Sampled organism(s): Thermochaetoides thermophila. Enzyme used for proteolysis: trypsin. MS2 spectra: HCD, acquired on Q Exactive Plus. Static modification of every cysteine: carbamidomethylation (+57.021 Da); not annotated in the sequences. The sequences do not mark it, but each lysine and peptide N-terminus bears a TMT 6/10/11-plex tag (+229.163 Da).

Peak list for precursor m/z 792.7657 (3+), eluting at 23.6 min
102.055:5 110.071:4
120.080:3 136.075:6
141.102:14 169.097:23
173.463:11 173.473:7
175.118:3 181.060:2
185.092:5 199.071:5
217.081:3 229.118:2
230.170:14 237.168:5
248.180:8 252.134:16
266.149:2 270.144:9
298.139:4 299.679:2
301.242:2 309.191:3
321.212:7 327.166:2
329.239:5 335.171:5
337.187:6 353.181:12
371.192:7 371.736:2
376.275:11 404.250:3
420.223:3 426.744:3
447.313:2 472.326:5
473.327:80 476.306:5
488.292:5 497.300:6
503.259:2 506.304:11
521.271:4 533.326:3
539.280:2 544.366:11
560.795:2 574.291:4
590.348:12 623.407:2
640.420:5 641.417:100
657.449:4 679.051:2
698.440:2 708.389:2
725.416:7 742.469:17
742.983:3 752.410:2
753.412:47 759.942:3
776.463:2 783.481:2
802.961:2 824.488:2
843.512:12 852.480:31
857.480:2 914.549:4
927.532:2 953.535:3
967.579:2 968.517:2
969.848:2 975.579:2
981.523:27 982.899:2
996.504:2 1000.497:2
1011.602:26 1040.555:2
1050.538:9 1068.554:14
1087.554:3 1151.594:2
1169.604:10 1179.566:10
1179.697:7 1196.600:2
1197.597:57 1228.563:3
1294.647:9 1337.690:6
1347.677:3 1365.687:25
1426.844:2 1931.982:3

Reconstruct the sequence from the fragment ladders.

Converting the precursor at m/z 792.7657 (3+) to neutral mass gives 2375.275 Da.

y series from the C-terminal end, starting value H2O + H+ (19.018):
y1 376.275: +357.257 = K(+229.16)
y2 473.327: +97.052 = P
y3 544.366: +71.039 = A
y4 641.417: +97.051 = P
y5 742.469: +101.052 = T
y6 843.512: +101.043 = T
y7 914.549: +71.037 = A
y8 1011.602: +97.053 = P
y10 1179.697: +168.095 = a mass that would fit A + P
Gap between the last y ion and the whole peptide (MH+): 1196.59 = a gap, left open

Stepping through the b ions from the N-terminus, beginning from a proton (1.007):
b1 329.239: +328.232 = V with the terminal +229.16
b2 476.306: +147.067 = F
b3 533.326: +57.020 = G
b4 590.348: +57.022 = G
b5 753.412: +163.064 = Y
b6 852.480: +99.068 = V
b7 981.523: +129.043 = E
b8 1068.554: +87.031 = S
b9 1197.597: +129.043 = E
b10 1294.647: +97.050 = P
b11 1365.687: +71.040 = A

Answer: the peptide is VFGGYVESEPAPATTPAPK, with calculated mass 2375.278 Da.

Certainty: 0.99
Fragment matches:
ion	m/z
imm E	102.055
imm F	120.080
imm Y	136.075
int PA-28	141.102
int PA	169.097
int ES-18	199.071
int ES	217.081
int VE	229.118
whole tag	230.170
y2(2+)	237.168
int PAT-18	252.134
int PAP	266.149
int PAT	270.144
int EPA	298.139
a1	301.242
y4(2+)	321.212
b1	329.239
int PAPA	337.187
int PATT	371.192
y5(2+)	371.736
y1	376.275
y2	473.327
b2	476.306
y8-18(2+)	497.300
y8(2+)	506.304
b3	533.326
int PAPATT	539.280
y3	544.366
b4	590.348
y4-18	623.407
y4	641.417
a5	725.416
y5	742.469
b5	753.412
a6	824.488
y6	843.512
b6	852.480
y7	914.549
b7	981.523
y8	1011.602
a8	1040.555
b8-18	1050.538
b8	1068.554
a9	1169.604
y10	1179.697
b9	1197.597
b10	1294.647
a11	1337.690
b11-18	1347.677
b11	1365.687